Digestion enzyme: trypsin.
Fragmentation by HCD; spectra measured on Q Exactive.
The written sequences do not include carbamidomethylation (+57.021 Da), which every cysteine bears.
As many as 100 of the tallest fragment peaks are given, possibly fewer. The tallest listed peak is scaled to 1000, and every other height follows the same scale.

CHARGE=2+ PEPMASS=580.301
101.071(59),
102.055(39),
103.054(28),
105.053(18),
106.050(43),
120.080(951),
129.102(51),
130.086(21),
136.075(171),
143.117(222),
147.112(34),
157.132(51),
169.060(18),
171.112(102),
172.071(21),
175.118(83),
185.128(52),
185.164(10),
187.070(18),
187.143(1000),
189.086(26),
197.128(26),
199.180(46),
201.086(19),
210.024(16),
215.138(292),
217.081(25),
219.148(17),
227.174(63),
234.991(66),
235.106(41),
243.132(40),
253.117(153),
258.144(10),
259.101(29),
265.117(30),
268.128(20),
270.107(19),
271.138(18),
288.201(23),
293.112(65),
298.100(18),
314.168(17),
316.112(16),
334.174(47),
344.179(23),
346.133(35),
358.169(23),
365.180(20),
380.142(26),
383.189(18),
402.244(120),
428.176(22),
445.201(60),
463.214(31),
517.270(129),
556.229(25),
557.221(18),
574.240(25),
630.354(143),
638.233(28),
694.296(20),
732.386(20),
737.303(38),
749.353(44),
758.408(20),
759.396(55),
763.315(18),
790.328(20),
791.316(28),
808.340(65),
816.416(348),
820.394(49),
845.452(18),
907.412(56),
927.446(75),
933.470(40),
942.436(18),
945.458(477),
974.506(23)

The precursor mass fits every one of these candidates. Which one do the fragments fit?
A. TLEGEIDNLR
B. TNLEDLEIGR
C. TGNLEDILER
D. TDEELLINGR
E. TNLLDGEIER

A. b and y ions matched to peaks: 10 for A, 1 for B, 1 for C, 2 for D and 1 for E.

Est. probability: 99%
What each peak is:
ion	m/z
a2	187.143
y8	945.458
y7	816.416
b2	215.138
y5	630.354
y4	517.270
y3	402.244
y1	175.118
y8-H2O	927.446
y6	759.396
int LE	243.132
imm. E	102.055
b2-H2O	197.128
b3	344.179
y2	288.201
int EG	187.070
b4-H2O	383.189
int EGE-H2O	298.100
int EG-H2O	169.060
int EGE	316.112